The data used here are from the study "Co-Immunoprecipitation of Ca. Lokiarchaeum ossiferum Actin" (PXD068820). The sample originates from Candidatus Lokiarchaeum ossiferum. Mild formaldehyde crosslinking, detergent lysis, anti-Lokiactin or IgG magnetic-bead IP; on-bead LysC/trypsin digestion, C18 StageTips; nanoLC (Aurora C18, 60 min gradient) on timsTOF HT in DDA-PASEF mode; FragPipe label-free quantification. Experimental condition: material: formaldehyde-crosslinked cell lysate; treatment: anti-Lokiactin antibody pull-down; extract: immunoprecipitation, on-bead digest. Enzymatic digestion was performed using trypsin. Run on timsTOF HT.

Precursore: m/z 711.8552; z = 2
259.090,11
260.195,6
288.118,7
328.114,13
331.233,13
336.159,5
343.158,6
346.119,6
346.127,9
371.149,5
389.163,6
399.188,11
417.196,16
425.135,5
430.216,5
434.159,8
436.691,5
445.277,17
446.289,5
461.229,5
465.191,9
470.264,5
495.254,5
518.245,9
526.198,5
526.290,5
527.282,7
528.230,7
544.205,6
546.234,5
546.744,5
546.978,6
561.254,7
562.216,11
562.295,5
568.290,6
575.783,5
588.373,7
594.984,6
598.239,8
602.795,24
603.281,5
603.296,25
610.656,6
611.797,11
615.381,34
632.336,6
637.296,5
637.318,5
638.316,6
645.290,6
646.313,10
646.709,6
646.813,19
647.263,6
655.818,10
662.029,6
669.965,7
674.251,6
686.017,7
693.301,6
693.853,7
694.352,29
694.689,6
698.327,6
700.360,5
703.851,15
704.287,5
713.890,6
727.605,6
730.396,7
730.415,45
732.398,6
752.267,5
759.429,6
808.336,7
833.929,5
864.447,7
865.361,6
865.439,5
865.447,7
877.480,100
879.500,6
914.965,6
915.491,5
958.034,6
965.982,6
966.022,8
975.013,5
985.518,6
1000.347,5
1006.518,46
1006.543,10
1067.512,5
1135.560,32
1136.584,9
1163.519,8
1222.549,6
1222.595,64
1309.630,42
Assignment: ISSEEFDGINAIK (very high, 99%)
Molecular formula: C62H99N15O23; Theoretical neutral mass: 1421.7038 Da; Mass error: -5.6 ppm; Explained intensity: 55%; Bonds covered: 11 of 12; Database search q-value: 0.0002; Source protein: Gelsolin-like domain-containing protein (NEF87_002567, A0ABY6HV93); Measured neutral mass: 1421.696 Da
Explained peaks:
- EE internal, 259.090
- y2, 260.195
- y3, 331.233
- b4-H2O, 399.188
- b4, 417.196
- y4, 445.277
- y9-NH3(2+), 495.254
- a5, 518.245
- b5-H2O, 528.230
- b5, 546.234
- y10(2+), 568.290
- y11-H2O(2+), 602.795
- y11-NH3(2+), 603.281
- y11-H2O(2+)+i, 603.296
- y11(2+), 611.797
- y6, 615.381
- y12-H2O(2+), 646.313
- y12-NH3(2+), 646.813
- b6, 693.301
- y7, 730.415
- b7, 808.336
- b8, 865.361
- y8, 877.480
- y9, 1006.518
- y10, 1135.560
- b11, 1163.519
- y11, 1222.595
- y12, 1309.630